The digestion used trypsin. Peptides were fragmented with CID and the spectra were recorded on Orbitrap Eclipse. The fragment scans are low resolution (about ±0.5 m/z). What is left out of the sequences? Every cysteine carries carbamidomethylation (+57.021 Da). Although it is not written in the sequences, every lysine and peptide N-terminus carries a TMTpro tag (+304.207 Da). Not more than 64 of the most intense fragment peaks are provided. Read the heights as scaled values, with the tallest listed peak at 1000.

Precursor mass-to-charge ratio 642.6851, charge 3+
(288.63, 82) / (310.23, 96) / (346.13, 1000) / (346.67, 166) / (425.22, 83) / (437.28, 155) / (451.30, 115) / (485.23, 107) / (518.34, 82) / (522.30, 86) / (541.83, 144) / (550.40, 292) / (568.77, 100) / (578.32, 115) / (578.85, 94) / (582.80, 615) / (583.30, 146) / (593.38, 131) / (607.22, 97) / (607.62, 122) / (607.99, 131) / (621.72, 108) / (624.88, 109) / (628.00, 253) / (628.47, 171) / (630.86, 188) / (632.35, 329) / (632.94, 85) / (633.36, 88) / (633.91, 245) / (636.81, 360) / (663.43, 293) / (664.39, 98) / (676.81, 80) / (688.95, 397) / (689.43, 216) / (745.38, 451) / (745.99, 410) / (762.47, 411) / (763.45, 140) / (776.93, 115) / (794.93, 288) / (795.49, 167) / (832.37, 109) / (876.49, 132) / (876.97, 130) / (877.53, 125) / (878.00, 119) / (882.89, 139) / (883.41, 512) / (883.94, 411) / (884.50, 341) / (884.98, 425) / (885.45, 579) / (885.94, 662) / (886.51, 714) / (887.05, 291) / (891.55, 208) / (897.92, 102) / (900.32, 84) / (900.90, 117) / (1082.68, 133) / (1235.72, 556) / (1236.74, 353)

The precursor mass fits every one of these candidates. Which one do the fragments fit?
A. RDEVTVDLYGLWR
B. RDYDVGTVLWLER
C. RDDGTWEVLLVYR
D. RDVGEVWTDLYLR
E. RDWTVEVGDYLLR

It's C: RDDGTWEVLLVYR.

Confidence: 99%
Annotation: 288.63 is b2 2+, 346.13 is b3 2+, 425.22 is b5 2+, 437.28 is y3, 518.34 is b6 2+, 550.40 is y4, 582.80 is b7 2+, 632.35 is b8 2+, 636.81 is prec-H2O 3+, 663.43 is y5, 664.39 is y5 iso1, 688.95 is b9 2+, 745.38 is b10 2+, 762.47 is y6, 763.45 is y6 iso1, 794.93 is b11 2+, 876.49 is b12 2+, 891.55 is y7, 1235.72 is y10, 1236.74 is y10 iso1